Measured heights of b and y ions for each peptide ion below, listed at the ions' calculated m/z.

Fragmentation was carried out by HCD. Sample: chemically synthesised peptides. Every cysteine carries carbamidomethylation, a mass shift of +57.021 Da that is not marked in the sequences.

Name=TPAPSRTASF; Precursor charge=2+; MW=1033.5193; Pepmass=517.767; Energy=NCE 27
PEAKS
[166.086, 110] "y(1)"
[199.108, 290] "b(2)"
[253.118, 100] "y(2)"
[270.145, 310] "b(3)"
[367.198, 10] "b(4)"
[383.198, 210] "y(7)++"
[391.711, 50] "b(8)++"
[418.717, 170] "y(8)++"
[435.227, 130] "b(9)++"
[467.243, 529] "y(9)++"
[668.336, 70] "y(6)"
[765.389, 999] "y(7)"
[782.416, 90] "b(8)"
[836.426, 460] "y(8)"
[869.448, 70] "b(9)"
[933.479, 60] "y(9)"

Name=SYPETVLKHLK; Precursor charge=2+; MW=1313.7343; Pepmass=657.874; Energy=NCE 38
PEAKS
[147.113, 300] "y(1)"
[251.103, 170] "b(2)"
[260.197, 330] "y(2)"
[397.256, 999] "y(3)"
[419.779, 90] "y(7)++"
[484.300, 30] "y(8)++"
[525.351, 390] "y(4)"
[532.827, 649] "y(9)++"
[638.435, 470] "y(5)"
[737.503, 270] "y(6)"
[838.551, 819] "y(7)"
[967.594, 410] "y(8)"
[1064.646, 460] "y(9)"

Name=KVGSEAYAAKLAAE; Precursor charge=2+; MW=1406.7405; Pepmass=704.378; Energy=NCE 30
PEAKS
[219.098, 262] "y(2)"
[228.171, 333] "b(2)"
[290.135, 309] "y(3)"
[501.267, 333] "b(5)"
[503.272, 309] "b(10)++"
[559.814, 714] "b(11)++"
[595.332, 619] "b(12)++"
[602.351, 381] "y(6)"
[673.388, 357] "y(7)"
[735.367, 500] "b(7)"
[806.404, 999] "b(8)"
[907.488, 262] "y(9)"
[1118.620, 428] "b(11)"
[1180.584, 904] "y(12)"
[1279.653, 357] "y(13)"

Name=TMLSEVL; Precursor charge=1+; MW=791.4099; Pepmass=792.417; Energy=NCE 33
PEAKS
[132.102, 50] "y(1)"
[231.170, 240] "y(2)"
[233.095, 999] "b(2)"
[346.180, 340] "b(3)"
[433.212, 120] "b(4)"
[562.254, 150] "b(5)"
[661.323, 90] "b(6)"

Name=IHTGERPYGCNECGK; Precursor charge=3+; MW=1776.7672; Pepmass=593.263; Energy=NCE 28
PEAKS
[147.113, 44] "y(1)"
[204.134, 59] "y(2)"
[251.150, 735] "b(2)"
[352.198, 88] "b(3)"
[364.165, 73] "y(3)"
[493.208, 15] "y(4)"
[620.763, 15] "y(10)++"
[707.812, 15] "b(12)++"
[713.796, 206] "y(12)++"
[764.319, 999] "y(13)++"
[816.338, 15] "b(14)++"
[832.849, 44] "y(14)++"